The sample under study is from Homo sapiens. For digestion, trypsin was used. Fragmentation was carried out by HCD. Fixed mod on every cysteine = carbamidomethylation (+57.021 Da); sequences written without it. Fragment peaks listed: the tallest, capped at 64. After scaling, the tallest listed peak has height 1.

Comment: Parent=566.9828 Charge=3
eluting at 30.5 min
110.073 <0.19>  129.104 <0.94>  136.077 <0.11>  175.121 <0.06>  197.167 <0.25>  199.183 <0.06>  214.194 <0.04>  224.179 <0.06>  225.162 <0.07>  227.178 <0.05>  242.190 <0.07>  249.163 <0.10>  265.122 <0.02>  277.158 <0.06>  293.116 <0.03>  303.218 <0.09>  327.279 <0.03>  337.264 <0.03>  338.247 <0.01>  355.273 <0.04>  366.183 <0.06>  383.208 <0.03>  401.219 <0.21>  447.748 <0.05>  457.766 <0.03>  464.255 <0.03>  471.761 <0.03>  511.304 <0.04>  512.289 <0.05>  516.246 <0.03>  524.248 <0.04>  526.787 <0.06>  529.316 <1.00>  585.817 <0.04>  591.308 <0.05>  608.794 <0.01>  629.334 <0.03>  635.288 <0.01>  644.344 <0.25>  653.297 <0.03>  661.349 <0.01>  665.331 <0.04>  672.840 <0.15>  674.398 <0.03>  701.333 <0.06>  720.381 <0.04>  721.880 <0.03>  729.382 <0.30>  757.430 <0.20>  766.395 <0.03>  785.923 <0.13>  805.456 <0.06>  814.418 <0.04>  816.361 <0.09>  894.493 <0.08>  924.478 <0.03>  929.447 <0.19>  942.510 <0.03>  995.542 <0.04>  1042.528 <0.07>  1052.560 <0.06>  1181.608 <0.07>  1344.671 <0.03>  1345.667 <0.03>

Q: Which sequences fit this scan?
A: KILYEGTHLDPERK
Confidence in the match: confident
Not ruled out: none in contention

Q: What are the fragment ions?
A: 303.218 -> y2+, 529.316 -> y4+, 644.344 -> y5+, 757.430 -> y6+, 894.493 -> y7+, 447.748 -> y7++, 995.542 -> y8+, 1052.560 -> y9+, 526.787 -> y9++, 1181.608 -> y10+, 591.308 -> y10++, 1344.671 -> y11+, 672.840 -> y11++, 729.382 -> y12++, 785.923 -> y13++, 242.190 -> b2+, 355.273 -> b3+, 805.456 -> b7+, 942.510 -> b8+, 471.761 -> b8++, 585.817 -> b10++, 129.104 -> y1-H2O+, 511.304 -> y4-H2O+, 512.289 -> y4-NH3+, 720.381 -> y12-H2O++, 224.179 -> b2-H2O+, 225.162 -> b2-NH3+, 337.264 -> b3-H2O+, 338.247 -> b3-NH3+, 214.194 -> a2+, 327.279 -> a3+, 199.183 -> int. IL-CO, 227.178 -> int. IL, 249.163 -> int. LY-CO, 265.122 -> int. YE-CO, 277.158 -> int. LY, 293.116 -> int. YE, 366.183 -> int. HLD, 383.208 -> int. PER, 110.073 -> immonium H, 136.077 -> immonium Y, 1345.667 -> y11+ isotope

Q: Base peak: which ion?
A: m/z 529.316 is labelled y4+, which refers to the last 4 residues (PERK), charge 1+.